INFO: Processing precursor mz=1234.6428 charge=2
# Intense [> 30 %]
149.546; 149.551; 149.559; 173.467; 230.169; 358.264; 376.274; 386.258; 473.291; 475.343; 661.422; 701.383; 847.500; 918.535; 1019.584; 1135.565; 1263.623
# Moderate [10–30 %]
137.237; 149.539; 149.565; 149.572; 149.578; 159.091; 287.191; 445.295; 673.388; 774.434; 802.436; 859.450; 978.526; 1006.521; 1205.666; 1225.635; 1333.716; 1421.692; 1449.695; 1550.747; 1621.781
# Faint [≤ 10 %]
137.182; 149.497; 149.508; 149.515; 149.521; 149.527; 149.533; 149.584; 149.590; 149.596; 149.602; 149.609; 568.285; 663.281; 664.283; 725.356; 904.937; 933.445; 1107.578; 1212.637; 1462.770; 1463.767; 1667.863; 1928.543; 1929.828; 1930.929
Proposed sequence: (tmt)-GVSPMTGFEQWTAWWVK(tmt) 99%
Formula: C112[13C]8H172N24[15N]2O28S
Precursor mass error: -2.2 ppm
Intensity explained: 68%
Bonds covered: 15 of 16
Measured neutral mass: 2467.271 Da
Matched peaks:
ion	m/z
y1	376.27
y3	661.42
b3	473.29
whole tag	230.17
y4	847.50
y2	475.34
b2	386.26
b10	1263.62
y6	1019.58
b9	1135.57
b5	701.38
a2	358.26
y5	918.54
b6	802.44
b8	1006.52
immonium W	159.09
b11	1449.70
y7	1205.67
b7	859.45
b1	287.19
b13	1621.78
prec-H2O++	1225.64
a3	445.30
a8	978.53
y8	1333.72
b12	1550.75
a5	673.39
a6	774.43
y9 M+1	1463.77
y9	1462.77
int PMTGFE	663.28

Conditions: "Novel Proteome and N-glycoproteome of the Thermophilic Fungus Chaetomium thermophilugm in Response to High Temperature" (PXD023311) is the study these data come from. The sample derives from Thermochaetoides thermophila. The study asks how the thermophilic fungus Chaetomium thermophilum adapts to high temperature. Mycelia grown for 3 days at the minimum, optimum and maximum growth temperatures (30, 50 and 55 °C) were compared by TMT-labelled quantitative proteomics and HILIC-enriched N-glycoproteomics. Sample conditions: strain: CGMCC 3.17990; material: mycelium; medium: CCM medium; time: 3 days growth; temperature: 30, 50 and 55 °C mixed in one TMT set; fraction: 10. Proteins were cut into peptides with trypsin. Acquired on Q Exactive Plus with HCD.